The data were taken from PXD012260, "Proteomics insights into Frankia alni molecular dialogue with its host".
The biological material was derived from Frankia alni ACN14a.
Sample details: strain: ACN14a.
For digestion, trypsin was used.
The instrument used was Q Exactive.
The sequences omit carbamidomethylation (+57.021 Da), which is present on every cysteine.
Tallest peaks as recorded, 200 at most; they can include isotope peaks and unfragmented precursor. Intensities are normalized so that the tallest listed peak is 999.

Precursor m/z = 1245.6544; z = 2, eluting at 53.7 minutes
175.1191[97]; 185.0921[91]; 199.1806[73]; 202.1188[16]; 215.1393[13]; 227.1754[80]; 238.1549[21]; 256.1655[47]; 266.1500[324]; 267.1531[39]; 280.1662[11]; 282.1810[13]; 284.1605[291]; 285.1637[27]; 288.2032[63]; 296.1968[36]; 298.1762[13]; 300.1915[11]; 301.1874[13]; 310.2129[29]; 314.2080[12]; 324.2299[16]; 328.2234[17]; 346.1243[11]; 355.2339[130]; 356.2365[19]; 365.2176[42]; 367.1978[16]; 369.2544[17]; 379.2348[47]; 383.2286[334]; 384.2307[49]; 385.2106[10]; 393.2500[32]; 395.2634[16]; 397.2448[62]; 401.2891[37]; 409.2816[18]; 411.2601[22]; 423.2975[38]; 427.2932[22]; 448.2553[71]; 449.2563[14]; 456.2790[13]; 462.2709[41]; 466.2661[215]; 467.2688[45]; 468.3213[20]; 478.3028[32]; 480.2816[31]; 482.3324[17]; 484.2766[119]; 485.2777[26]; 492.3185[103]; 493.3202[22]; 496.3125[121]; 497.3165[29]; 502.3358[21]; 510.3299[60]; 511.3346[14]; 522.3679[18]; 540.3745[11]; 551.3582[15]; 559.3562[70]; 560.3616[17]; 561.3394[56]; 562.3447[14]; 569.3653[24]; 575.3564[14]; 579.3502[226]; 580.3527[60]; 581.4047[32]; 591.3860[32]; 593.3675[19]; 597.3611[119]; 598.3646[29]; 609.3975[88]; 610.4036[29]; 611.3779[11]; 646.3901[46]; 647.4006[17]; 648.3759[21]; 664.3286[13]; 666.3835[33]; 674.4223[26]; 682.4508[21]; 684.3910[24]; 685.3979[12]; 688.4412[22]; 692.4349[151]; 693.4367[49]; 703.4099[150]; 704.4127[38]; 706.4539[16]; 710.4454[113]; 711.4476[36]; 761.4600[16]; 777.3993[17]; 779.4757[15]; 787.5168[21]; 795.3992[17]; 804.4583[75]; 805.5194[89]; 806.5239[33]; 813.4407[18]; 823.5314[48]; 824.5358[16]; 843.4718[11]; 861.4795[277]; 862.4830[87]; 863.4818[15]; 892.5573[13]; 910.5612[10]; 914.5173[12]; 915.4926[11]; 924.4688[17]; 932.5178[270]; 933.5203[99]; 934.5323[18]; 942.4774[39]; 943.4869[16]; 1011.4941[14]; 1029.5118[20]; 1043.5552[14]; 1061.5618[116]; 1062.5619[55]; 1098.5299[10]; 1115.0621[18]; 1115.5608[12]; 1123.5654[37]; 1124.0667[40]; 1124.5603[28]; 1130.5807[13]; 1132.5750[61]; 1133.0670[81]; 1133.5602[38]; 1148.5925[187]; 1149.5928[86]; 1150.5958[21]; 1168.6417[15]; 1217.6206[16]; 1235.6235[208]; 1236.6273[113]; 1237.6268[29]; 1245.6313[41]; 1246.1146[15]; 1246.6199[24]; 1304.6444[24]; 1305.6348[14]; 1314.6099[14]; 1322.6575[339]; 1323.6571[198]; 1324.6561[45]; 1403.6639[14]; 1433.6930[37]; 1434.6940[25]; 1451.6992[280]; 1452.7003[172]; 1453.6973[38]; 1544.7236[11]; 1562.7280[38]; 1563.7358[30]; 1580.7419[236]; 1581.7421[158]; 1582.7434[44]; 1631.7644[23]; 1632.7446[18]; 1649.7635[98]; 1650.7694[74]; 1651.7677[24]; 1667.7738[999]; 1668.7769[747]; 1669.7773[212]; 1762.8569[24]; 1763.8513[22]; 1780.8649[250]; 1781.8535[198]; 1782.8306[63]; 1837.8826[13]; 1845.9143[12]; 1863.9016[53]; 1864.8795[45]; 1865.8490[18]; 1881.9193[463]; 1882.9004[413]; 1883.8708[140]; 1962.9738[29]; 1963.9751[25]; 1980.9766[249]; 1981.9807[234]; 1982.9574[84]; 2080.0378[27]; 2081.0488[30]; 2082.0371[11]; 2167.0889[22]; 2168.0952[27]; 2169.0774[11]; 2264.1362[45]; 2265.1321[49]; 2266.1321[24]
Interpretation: ILPSVVTISEESSSEAGTGSGTIIR (prob. 0.99)
Mods: none
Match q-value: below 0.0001
Protein's organism: Frankia alni
Order taken from the database: none
Assignments:
mz,ion
175.1191,y1+
288.2032,y2+
401.2891,y3+
502.3358,y4+
559.3562,y5+
646.3901,y6+
703.4099,y7+
804.4583,y8+
861.4795,y9+
932.5178,y10+
1061.5618,y11+
1148.5925,y12+
1235.6235,y13+
1322.6575,y14+
1451.6992,y15+
1580.7419,y16+
1667.7738,y17+
1780.8649,y18+
1881.9193,y19+
1980.9766,y20+
2080.0378,y21+
2167.0889,y22+
2264.1362,y23+
1132.5750,y23++
227.1754,b2+
324.2299,b3+
411.2601,b4+
510.3299,b5+
609.3975,b6+
710.4454,b7+
823.5314,b8+
910.5612,b9+
1168.6417,b11+
843.4718,y9-H2O+
915.4926,y10-NH3+
1043.5552,y11-H2O+
1130.5807,y12-H2O+
1217.6206,y13-H2O+
1304.6444,y14-H2O+
1433.6930,y15-H2O+
1562.7280,y16-H2O+
1649.7635,y17-H2O+
1762.8569,y18-H2O+
1863.9016,y19-H2O+
1864.8795,y19-NH3+
1962.9738,y20-H2O+
1123.5654,y23-H2O++
393.2500,b4-H2O+
492.3185,b5-H2O+
591.3860,b6-H2O+
692.4349,b7-H2O+
805.5194,b8-H2O+
892.5573,b9-H2O+
199.1806,a2+
482.3324,a5+
581.4047,a6+
682.4508,a7+
185.0921,internal PS
215.1393,internal TI
266.1500,internal PSV-H2O
280.1662,internal LPS-H2O
282.1810,internal VVT-H2O
284.1605,internal PSV
296.1968,internal VTI-H2O
298.1762,internal LPS
300.1915,internal VVT
310.2129,internal TII-H2O
314.2080,internal VTI
328.2234,internal TII
346.1243,internal SEE
383.2286,internal PSVV
397.2448,internal LPSV
484.2766,internal PSVVT
597.3611,internal PSVVTI
267.1531,internal PSV-H2O isotope
285.1637,internal PSV isotope
384.2307,internal PSVV isotope
485.2777,internal PSVVT isotope
493.3202,b5-H2O+ isotope
511.3346,b5+ isotope
560.3616,y5+ isotope
598.3646,internal PSVVTI isotope
610.4036,b6+ isotope
693.4367,b7-H2O+ isotope
704.4127,y7+ isotope
711.4476,b7+ isotope
806.5239,b8-H2O+ isotope
824.5358,b8+ isotope
862.4830,y9+ isotope
863.4818,y9+ 2nd isotope
933.5203,y10+ isotope
1062.5619,y11+ isotope
1124.0667,y23-H2O++ isotope
1124.5603,y23-H2O++ 2nd isotope
1133.0670,y23++ isotope
1133.5602,y23++ 2nd isotope
1149.5928,y12+ isotope
1150.5958,y12+ 2nd isotope
1236.6273,y13+ isotope
1237.6268,y13+ 2nd isotope
1323.6571,y14+ isotope
1324.6561,y14+ 2nd isotope
1434.6940,y15-H2O+ isotope
1452.7003,y15+ isotope
1453.6973,y15+ 2nd isotope
1563.7358,y16-H2O+ isotope
1581.7421,y16+ isotope
1582.7434,y16+ 2nd isotope
1650.7694,y17-H2O+ isotope
1651.7677,y17-H2O+ 2nd isotope
1668.7769,y17+ isotope
1669.7773,y17+ 2nd isotope
1763.8513,y18-H2O+ isotope
1781.8535,y18+ isotope
1963.9751,y20-H2O+ isotope
1981.9807,y20+ isotope
2081.0488,y21+ isotope
2082.0371,y21+ 2nd isotope
2168.0952,y22+ isotope
2265.1321,y23+ isotope
2266.1321,y23+ 2nd isotope